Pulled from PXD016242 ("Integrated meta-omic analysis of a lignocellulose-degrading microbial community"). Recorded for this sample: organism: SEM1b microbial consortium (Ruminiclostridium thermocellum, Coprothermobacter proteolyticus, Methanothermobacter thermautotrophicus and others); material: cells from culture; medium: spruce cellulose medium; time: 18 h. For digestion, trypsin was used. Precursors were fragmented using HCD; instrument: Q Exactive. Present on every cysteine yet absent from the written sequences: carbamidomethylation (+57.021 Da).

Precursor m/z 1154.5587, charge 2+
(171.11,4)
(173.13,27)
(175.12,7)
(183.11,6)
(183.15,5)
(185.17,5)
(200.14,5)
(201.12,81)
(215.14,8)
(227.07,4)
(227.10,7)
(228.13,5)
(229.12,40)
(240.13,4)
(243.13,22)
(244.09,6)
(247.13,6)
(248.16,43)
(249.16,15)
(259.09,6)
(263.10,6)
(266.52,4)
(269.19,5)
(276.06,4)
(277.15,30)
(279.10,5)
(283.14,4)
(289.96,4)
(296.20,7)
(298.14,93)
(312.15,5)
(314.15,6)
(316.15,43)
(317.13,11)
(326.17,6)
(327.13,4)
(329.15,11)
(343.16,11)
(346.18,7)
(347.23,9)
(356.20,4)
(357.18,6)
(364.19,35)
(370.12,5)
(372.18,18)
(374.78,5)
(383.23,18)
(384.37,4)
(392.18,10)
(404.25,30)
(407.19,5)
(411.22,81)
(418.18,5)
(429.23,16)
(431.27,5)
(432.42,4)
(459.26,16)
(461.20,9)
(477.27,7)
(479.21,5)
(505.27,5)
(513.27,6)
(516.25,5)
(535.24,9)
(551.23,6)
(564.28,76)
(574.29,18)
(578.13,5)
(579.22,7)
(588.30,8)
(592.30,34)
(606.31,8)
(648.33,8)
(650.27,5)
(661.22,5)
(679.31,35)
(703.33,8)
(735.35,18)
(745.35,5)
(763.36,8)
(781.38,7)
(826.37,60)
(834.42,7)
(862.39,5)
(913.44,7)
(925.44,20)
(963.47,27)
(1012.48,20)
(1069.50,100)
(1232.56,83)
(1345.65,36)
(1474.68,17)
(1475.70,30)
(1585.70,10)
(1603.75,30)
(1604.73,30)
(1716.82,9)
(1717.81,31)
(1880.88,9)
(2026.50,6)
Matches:
1. DISLYLEELYGSVFDCGVTK - 0.99
Modified residues: only the fixed ones | Chemical formula: C104H158N22O35S | Precursor mass error: +2.1 ppm | Cleavages seen: 16 of 19 | From protein: Peptidase M16 domain protein (Cthe_0986, A3DE39) | Location: 69-88 | Observed mass: 2307.103 Da | Order not shown by the fragments: D1-I2, L6-E7, T19-K20
Assigned peaks: [(201.12, "a2"), (215.14, "int LE-CO"), (229.12, "b2"), (243.13, "int LE"), (248.16, "y2"), (249.16, "int LY-CO"), (259.09, "int EE"), (263.10, "int FD"), (276.06, "int DC"), (277.15, "int LY"), (298.14, "b3-H2O"), (316.15, "b3"), (317.13, "int CGV"), (346.18, "int SLY-H2O"), (347.23, "y3"), (364.19, "int SLY"), (372.18, "int LEE"), (404.25, "y4"), (407.19, "int YGSV"), (411.22, "b4-H2O"), (418.18, "int CGVT"), (429.23, "b4"), (477.27, "int ISLY"), (535.24, "int YLEE"), (564.28, "y5"), (574.29, "b5-H2O"), (592.30, "b5"), (679.31, "y6"), (826.37, "y7"), (834.42, "b7"), (925.44, "y8"), (963.47, "b8"), (1012.48, "y9"), (1069.50, "y10"), (1232.56, "y11"), (1345.65, "y12"), (1474.68, "y13"), (1475.70, "y13 M+1"), (1585.70, "y14-H2O"), (1716.82, "y15")]